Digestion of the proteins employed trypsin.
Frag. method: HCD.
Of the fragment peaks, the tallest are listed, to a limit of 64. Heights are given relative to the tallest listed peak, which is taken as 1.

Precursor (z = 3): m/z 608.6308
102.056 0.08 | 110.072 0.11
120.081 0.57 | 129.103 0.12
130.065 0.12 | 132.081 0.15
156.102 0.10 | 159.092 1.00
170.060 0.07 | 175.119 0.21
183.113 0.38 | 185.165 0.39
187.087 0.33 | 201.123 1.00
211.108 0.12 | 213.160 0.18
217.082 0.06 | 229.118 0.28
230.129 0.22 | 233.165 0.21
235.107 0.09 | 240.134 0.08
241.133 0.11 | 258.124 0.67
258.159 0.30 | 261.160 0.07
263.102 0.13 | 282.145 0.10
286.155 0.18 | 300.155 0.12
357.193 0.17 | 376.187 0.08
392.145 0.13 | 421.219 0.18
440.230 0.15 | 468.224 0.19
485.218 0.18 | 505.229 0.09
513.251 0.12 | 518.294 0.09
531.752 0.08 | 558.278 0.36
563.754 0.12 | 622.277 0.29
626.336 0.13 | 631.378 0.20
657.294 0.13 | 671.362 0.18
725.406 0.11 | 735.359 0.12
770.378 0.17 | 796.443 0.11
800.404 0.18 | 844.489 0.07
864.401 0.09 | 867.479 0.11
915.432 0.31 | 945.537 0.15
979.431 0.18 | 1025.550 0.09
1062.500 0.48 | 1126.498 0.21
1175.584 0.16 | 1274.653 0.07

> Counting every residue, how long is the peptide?
14 residues in total.

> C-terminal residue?
Arginine, i.e. R.

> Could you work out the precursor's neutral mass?
In daltons, 1822.871, from (m/z − 1.00728) × 3.

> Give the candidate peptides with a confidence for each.
EVAWVIFDEIHYM[Oxidation]R (prob. 0.99)

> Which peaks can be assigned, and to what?
* 102.056 = a1
* 110.072 = imm(H)
* 120.081 = imm(F)
* 159.092 = imm(W)
* 175.119 = y1
* 201.123 = a2
* 211.108 = b2-H2O
* 229.118 = b2
* 282.145 = b3-H2O
* 300.155 = b3
* 357.193 = int. VAW
* 376.187 = int. IFD
* 392.145 = int. FDE
* 421.219 = y3-CH4SO
* 468.224 = b4-H2O
* 485.218 = y3
* 505.229 = int. IFDE
* 531.752 = y8-CH4SO(2+)
* 558.278 = y4-CH4SO
* 563.754 = y8(2+)
* 622.277 = y4
* 671.362 = y5-CH4SO
* 735.359 = y5
* 800.404 = y6-CH4SO
* 864.401 = y6
* 915.432 = y7-CH4SO
* 979.431 = y7
* 1062.500 = y8-CH4SO
* 1126.498 = y8
* 1175.584 = y9-CH4SO
* 1274.653 = y10-CH4SO

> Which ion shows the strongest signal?
Identity of m/z 201.123: a2 - the first 2 residues (EV), charge 1+, minus CO.

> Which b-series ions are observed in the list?
b2 and b3.

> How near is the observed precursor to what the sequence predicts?
The m/z calculates to 608.6310, so the error is -0.4 ppm.